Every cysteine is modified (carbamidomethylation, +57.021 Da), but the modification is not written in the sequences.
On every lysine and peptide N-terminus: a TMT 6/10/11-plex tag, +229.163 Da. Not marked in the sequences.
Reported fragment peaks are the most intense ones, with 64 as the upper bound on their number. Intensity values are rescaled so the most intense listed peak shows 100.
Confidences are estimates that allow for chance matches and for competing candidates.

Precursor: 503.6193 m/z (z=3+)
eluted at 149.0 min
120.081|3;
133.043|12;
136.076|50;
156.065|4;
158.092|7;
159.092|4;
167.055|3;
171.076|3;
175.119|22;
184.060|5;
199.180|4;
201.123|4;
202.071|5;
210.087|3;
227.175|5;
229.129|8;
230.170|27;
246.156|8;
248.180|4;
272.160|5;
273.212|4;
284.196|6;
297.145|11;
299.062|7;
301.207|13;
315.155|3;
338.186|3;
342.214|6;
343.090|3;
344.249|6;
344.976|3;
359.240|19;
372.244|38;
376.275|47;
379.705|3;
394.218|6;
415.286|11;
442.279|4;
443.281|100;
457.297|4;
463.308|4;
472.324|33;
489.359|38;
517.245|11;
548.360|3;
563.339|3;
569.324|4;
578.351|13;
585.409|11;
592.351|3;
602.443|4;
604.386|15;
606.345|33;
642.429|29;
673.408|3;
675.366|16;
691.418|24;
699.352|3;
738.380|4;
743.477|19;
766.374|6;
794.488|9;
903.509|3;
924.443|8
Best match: AAAYCTGLLLAR
Chance of being right: 99%
PTMs: only the fixed ones
Monoisotopic mass: 1507.8384 Da
Precursor error: -1.5 ppm
Explained intensity: 65%
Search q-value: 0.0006
Observed mass: 1507.836 Da
Residues the ladder does not order: none
Interpreted peaks: 133.043 -> imm C(cam); 136.076 -> imm Y; 158.092 -> y1-17; 175.119 -> y1; 199.180 -> internal LL-28; 227.175 -> internal LL; 229.129 -> y2-17; 230.170 -> cleaved tag; 246.156 -> y2; 272.160 -> internal TGL; 273.212 -> a1; 284.196 -> internal GLL; 301.207 -> b1; 342.214 -> y3-17; 344.249 -> a2; 359.240 -> y3; 372.244 -> b2; 415.286 -> a3; 443.281 -> b3; 472.324 -> y4; 578.351 -> a4; 585.409 -> y5; 606.345 -> b4; 642.429 -> y6; 738.380 -> a5; 743.477 -> y7; 766.374 -> b5; 903.509 -> y8; 924.443 -> b7

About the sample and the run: The biological source of the sample is Homo sapiens. Conditions of this sample: material: lung tissue; clinical group: never-smoker lung adenocarcinoma without EGFR or ALK alteration; extract: tryptic peptides, high-pH reversed-phase fraction, global proteome; fraction: 15. Enzyme: trypsin. Mass spectrometer Q Exactive, fragmentation HCD.